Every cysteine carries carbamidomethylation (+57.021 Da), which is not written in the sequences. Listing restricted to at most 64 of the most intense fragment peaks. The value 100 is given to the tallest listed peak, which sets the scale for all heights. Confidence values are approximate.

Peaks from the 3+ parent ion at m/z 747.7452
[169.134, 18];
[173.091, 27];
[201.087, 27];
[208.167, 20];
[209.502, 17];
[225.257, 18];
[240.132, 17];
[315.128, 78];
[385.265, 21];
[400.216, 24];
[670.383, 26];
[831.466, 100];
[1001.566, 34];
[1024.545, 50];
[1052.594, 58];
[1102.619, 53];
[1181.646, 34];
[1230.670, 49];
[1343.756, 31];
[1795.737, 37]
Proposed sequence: AENLQGVISVQTAVAQAATNKK
P(correct): 90%
Calculated monoisotopic mass: 2240.2125 Da
Bonds covered: 6 of 21
Ion assignments: 173.091 [a2], 201.087 [b2], 315.128 [b3], 400.216 [internal VQTA], 831.466 [y8], 1001.566 [y10], 1102.619 [y11], 1230.670 [y12]

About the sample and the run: Sample species: Paramecium tetraurelia. Enzymatic digestion was performed using trypsin. Instrument for these spectra: timsTOF Pro 2.